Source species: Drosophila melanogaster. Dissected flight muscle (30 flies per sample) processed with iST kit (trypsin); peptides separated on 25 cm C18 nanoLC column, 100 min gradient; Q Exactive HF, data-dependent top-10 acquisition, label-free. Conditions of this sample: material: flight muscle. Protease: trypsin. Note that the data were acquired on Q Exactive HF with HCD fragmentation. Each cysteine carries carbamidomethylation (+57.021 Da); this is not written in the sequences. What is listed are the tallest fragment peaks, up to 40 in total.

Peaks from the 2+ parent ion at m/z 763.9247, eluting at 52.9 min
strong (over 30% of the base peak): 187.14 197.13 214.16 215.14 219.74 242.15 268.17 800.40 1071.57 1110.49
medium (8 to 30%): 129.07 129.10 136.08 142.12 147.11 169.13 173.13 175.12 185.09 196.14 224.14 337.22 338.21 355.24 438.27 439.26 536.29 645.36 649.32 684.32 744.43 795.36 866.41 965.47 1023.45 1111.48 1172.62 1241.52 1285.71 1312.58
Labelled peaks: [(147.11, "y1"), (645.36, "y5"), (744.43, "y6"), (1071.57, "y9"), (536.29, "y9 2+"), (1172.62, "y10"), (1285.71, "y11"), (242.15, "b2"), (355.24, "b3"), (129.10, "y1-H2O"), (224.14, "b2-H2O"), (337.22, "b3-H2O"), (338.21, "b3-NH3"), (438.27, "b4-H2O"), (439.26, "b4-NH3"), (214.16, "a2"), (684.32, "int. PTEVEQ")]
Putative peptide: QILTPTEVEQLQK
Probability correct: 0.99
Runners-up: none found
Mods: none; Error: -0.2 ppm; Cleavages seen: 6 of 12; Neutral mass: 1525.835 Da; Order taken from the database: Q1-I2, P5-E7, E9-Q12